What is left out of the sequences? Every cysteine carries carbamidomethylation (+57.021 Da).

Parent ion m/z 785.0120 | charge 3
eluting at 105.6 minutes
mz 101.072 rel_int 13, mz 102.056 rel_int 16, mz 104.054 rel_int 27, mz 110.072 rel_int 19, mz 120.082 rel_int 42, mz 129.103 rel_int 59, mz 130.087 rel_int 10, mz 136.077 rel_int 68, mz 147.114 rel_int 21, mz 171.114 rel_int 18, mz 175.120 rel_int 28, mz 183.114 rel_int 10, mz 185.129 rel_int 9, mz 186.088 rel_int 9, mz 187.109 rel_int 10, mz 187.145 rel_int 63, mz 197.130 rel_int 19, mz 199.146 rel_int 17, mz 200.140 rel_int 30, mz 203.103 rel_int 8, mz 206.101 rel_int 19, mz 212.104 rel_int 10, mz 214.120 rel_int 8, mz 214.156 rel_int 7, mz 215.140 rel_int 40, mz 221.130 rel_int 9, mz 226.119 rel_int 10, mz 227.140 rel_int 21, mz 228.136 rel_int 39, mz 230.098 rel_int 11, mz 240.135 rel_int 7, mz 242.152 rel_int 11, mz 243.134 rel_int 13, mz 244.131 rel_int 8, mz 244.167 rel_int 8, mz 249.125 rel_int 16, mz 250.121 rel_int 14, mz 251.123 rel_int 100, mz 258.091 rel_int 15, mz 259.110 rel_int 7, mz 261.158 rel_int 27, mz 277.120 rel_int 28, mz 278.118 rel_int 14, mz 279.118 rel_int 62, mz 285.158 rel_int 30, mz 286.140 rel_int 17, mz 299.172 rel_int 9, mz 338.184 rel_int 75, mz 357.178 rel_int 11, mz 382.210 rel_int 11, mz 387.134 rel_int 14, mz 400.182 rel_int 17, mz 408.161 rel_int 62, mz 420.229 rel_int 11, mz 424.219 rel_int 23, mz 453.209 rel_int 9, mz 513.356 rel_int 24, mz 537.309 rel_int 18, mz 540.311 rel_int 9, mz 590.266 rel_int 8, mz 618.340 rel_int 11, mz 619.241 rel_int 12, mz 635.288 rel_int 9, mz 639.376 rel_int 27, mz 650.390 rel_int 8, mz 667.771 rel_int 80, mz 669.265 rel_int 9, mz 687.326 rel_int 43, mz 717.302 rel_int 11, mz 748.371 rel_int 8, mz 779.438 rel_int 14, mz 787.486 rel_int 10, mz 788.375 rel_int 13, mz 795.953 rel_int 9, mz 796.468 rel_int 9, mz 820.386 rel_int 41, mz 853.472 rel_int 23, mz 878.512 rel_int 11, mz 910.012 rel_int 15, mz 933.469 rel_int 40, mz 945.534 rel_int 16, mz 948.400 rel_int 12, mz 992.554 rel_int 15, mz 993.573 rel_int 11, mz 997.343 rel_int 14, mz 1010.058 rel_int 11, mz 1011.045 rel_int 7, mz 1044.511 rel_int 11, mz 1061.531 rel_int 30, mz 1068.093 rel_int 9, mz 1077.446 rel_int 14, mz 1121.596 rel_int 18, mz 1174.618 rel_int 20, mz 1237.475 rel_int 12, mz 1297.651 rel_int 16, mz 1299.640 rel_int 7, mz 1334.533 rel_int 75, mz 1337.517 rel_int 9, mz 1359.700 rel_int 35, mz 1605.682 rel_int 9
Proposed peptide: MFEINIGDVPCECTPHDYR
Probability correct: 0.99
Modifications: only the fixed ones | Chemical formula: C100H149N27O33S3 | Precursor error: +7.2 ppm | Bonds covered: 15 of 18 | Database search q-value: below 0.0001 | Species: Candida albicans | Measured neutral mass: 2352.014 Da
Identified fragments: 102.056 imm E, 104.054 imm M, 110.072 imm H, 120.082 imm F, 136.077 imm Y, 175.120 y1, 251.123 a2, 279.118 b2, 286.140 internal IGD, 338.184 y2, 357.178 internal EIN, 387.134 internal PCE, 400.182 internal NIGD, 408.161 b3, 453.209 y3, 590.266 y4, 619.241 y9^2, 635.288 b5, 667.771 y10^2, 687.326 y5, 717.302 y11^2, 748.371 b6, 788.375 y6, 948.400 y7, 1077.446 y8, 1237.475 y9, 1334.533 y10
Apparently also in the isolation window: LGNYENVEILYNK, charge 2, m/z 784.91; its peaks: 147.114 y1, 171.114 b2, 261.158 y2, 285.158 b3, 424.219 y3, 537.309 y4, 650.390 y5, 779.438 y6

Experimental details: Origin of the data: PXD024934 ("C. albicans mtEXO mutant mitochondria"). The specimen is from Candida albicans. Protein cleavage by trypsin. Run on LTQ Orbitrap Elite, fragmented with HCD.